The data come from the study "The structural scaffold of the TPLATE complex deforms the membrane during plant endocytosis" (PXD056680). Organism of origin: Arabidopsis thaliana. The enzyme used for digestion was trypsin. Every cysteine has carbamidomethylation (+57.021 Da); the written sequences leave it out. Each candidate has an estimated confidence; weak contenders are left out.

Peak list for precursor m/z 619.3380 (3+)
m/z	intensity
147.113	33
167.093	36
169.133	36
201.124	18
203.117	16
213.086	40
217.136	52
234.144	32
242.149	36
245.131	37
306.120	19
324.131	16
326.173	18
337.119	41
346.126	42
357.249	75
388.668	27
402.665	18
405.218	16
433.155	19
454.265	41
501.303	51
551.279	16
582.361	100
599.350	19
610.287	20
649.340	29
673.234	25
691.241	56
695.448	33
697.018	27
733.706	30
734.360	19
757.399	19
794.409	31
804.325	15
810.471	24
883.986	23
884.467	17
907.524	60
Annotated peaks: 147.113 y1 +K, 357.249 y3 +PL, 582.361 y5 +PQ, 695.448 y6 +L, 810.471 y7 +D, 907.524 y8 +P, 454.265 y8^2, 245.131 b2 +LM, 649.340 b5 +IQY, 217.136 a2, 326.173 internal PDL, 551.279 internal PDLPQ
Putative IDs:
1) LMIQYVSNPDLPQPLK (0.99)
Error: +0.4 ppm; Bond coverage: 8 of 15; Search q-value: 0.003; Measured neutral mass: 1854.992 Da; Residues whose order the peaks leave open: L1-M2, I3-Y5, V6-N8, P12-Q13, P14-L15